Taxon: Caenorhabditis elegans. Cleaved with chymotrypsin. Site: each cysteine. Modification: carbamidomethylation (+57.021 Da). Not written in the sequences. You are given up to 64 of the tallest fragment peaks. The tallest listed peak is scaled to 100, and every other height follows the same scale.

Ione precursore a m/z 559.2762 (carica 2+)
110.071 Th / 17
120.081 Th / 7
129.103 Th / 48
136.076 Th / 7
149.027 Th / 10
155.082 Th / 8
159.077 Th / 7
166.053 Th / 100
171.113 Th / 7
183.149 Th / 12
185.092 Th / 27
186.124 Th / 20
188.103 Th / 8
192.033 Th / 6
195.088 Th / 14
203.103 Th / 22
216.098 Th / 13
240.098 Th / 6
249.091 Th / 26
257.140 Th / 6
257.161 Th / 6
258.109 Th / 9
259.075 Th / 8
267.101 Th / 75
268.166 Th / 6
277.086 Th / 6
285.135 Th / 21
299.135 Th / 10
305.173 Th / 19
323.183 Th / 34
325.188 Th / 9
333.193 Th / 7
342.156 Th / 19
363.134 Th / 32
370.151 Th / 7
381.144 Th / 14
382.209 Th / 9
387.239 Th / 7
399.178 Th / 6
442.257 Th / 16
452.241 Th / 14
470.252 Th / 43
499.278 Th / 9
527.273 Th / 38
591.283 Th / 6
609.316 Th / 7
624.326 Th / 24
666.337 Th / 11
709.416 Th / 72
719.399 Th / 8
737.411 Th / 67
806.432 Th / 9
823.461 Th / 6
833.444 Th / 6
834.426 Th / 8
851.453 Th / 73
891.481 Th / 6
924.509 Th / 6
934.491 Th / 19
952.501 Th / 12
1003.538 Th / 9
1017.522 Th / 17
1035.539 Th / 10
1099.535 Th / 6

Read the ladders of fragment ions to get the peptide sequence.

The precursor is at m/z 559.2762, its charge is 2+, and its neutral mass is 1116.538 Da.

y ladder as read from the C-terminus, with water plus a proton (19.018) as the base:
y1 166.053: +147.035 = M(+15.99)
y2 267.101: +101.048 = T
y3 381.144: +114.043 = N
y5 591.283: +210.139 = tentatively L/I + P, order unknown
From the end of the y ladder to the whole peptide (MH+): 526.26 = a gap (residues unknown)

b ladder, read from the N-terminal end, beginning with a proton (1.007):
b2 186.124: +185.117 = tentatively G + K, order unknown
b3 323.183: +137.059 = H
b4 470.252: +147.069 = F
b5 527.273: +57.021 = G
b6 624.326: +97.053 = P
b7 737.411: +113.085 = L/I
b8 851.453: +114.042 = N
b9 952.501: +101.048 = T
Going from the last b ion to the whole peptide (MH+ minus water): 147.03 = M(+15.99)

Result: <gap 185.117>HFGPLNTM[Oxidation], incomplete where a mass is shown. L is written for L/I.

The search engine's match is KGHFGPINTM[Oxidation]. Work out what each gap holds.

The gap of 185.117 is KG, calculated 185.116.
The peptide's calculated mass is 1116.539 Da.

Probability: 0.99
Annotated peaks:
* 110.071 = Imm-H
* 120.081 = Imm-F
* 155.082 = internal GP
* 166.053 = y1
* 186.124 = b2
* 188.103 = internal NT-CO
* 195.088 = internal GH
* 203.103 = y2-CH4SO
* 216.098 = internal NT
* 249.091 = y2-H2O
* 257.140 = internal HF-CO
* 267.101 = y2
* 268.166 = internal GPI
* 285.135 = internal HF
* 305.173 = b3-H2O
* 323.183 = b3
* 325.188 = internal PIN
* 342.156 = internal GHF
* 363.134 = y3-H2O
* 381.144 = y3
* 382.209 = internal GPIN
* 399.178 = internal GHFG
* 442.257 = a4
* 452.241 = b4-H2O
* 470.252 = b4
* 499.278 = a5
* 527.273 = b5
* 591.283 = y5
* 624.326 = b6
* 709.416 = a7
* 719.399 = b7-H2O
* 737.411 = b7
* 823.461 = a8
* 833.444 = b8-H2O
* 834.426 = b8-NH3
* 851.453 = b8
* 924.509 = a9
* 934.491 = b9-H2O
* 952.501 = b9